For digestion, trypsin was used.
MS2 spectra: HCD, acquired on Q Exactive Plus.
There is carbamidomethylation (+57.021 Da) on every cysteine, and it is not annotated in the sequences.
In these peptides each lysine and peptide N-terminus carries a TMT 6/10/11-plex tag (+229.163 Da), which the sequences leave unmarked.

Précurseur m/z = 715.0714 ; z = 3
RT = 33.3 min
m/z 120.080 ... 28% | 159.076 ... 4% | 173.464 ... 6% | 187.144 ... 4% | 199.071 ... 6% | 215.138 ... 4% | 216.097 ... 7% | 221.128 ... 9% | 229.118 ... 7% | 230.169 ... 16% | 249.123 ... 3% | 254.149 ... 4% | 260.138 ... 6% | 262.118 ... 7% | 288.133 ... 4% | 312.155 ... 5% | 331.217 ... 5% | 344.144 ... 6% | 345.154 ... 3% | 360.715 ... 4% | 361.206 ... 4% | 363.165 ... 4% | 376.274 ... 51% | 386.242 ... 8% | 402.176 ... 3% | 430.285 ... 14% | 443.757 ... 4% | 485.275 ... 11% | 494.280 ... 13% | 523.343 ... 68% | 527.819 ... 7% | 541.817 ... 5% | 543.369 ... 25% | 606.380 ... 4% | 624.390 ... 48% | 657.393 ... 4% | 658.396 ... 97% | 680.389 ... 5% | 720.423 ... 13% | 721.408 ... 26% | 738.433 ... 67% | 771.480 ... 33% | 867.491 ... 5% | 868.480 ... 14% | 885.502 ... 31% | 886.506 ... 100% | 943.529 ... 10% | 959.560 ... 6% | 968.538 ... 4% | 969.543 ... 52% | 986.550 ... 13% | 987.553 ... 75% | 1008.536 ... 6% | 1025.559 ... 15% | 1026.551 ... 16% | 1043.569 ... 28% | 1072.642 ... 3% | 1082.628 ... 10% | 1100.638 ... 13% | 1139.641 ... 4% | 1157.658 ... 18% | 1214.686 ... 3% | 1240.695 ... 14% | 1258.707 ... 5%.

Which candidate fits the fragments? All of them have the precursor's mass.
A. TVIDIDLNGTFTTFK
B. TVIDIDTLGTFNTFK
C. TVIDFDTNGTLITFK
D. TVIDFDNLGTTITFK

B. Count the b and y ions that match: 9 for A, 17 for B, 7 for C and 7 for D.

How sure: very high, 99%
Labelled peaks: 376.274 y1, 523.343 y2, 624.390 y3, 738.433 y4, 885.502 y5, 986.550 y6, 1043.569 y7, 331.217 b1, 430.285 b2, 543.369 b3, 658.396 b4, 771.480 b5, 886.506 b6, 987.553 b7, 1100.638 b8, 1157.658 b9, 1258.707 b10, 606.380 y3-H2O, 720.423 y4-H2O, 721.408 y4-NH3, 360.715 y4-H2O 2+, 361.206 y4-NH3 2+, 867.491 y5-H2O, 868.480 y5-NH3, 968.538 y6-H2O, 1025.559 y7-H2O, 1026.551 y7-NH3, 969.543 b7-H2O, 1082.628 b8-H2O, 1139.641 b9-H2O, 1240.695 b10-H2O, 959.560 a7, 1072.642 a8, 159.076 internal GT, 187.144 internal TL-CO, 215.138 internal TL, 216.097 internal NT, 221.128 internal TF-CO, 229.118 internal ID, 249.123 internal TF, 262.118 internal FN, 344.144 internal DID, 345.154 internal TFN-H2O, 363.165 internal TFN, 120.080 imm. F, 230.169 whole tag